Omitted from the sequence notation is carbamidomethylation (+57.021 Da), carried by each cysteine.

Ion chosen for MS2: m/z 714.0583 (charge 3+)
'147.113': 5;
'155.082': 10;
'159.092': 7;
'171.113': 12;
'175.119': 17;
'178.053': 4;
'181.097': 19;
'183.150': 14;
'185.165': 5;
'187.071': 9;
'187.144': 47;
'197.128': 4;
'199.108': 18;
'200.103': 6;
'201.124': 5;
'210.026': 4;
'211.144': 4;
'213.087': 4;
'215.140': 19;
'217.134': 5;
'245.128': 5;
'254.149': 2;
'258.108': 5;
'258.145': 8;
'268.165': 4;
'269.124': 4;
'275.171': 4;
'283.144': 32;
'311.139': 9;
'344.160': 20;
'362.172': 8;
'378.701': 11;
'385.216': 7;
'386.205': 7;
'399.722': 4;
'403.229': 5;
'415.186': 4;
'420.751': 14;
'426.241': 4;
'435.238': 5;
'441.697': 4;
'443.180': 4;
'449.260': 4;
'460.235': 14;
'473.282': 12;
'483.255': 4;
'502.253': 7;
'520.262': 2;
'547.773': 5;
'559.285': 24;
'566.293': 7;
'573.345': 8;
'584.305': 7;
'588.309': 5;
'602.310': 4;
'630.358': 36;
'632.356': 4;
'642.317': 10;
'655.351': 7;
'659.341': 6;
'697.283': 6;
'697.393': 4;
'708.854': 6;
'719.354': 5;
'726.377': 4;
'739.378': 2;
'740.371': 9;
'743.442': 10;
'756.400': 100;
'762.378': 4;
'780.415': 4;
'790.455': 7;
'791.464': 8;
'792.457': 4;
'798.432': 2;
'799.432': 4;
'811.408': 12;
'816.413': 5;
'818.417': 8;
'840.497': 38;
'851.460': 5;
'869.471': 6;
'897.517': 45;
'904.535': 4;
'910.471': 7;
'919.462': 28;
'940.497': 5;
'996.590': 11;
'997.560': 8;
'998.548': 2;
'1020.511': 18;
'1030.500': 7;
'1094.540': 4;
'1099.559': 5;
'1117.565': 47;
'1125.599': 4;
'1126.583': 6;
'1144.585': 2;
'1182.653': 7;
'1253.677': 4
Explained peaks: y1+ +K (147.113), y2+ +Q (275.171), y3+ +Q (403.229), y5+ +GI (573.345), y6+ +G (630.358), y7+ +I (743.442), y8+ +P (840.497), y8++ (420.751), y9+ +G (897.517), y9++ (449.260), y10+ +V (996.590), y12+ +GE (1182.653), y13+ +A (1253.677), b2+ +TI (215.140), b7+ (602.310), b13+ (1144.585), y2-NH3+ (258.145), y3-NH3+ (386.205), b2-H2O+ (197.128), b3-H2O+ (268.165), b5-H2O+ (426.241), b6-H2O+ (483.255), b7-H2O+ (584.305), b8-H2O+ (697.393), b9-H2O+ (798.432), b10-H2O+ (869.471), b11-H2O+ (940.497), b13-H2O+ (1126.583), a2+ (187.144), AAG internal (200.103), VGP internal (254.149), AGE internal (258.108)
Ranked matches:
1. TIAGTGTITAAGEVGPIGGIQQK (confidence 0.99)
Calculated mass: 2139.1535 Da | Backbone bonds with an ion: 13 of 22 | From protein: endopeptidase La (FRAAL6029, Q0RD21) | Observed mass: 2139.153 Da | Order not shown by the fragments: T1-I2, A3-T7, I8-A10, G12-E13, G19-I20

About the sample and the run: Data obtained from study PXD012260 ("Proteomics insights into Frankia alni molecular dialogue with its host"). The sample is from Frankia alni ACN14a. Sample details: strain: ACN14a. Digestion of the proteins employed trypsin. Instrument for these spectra: Q Exactive.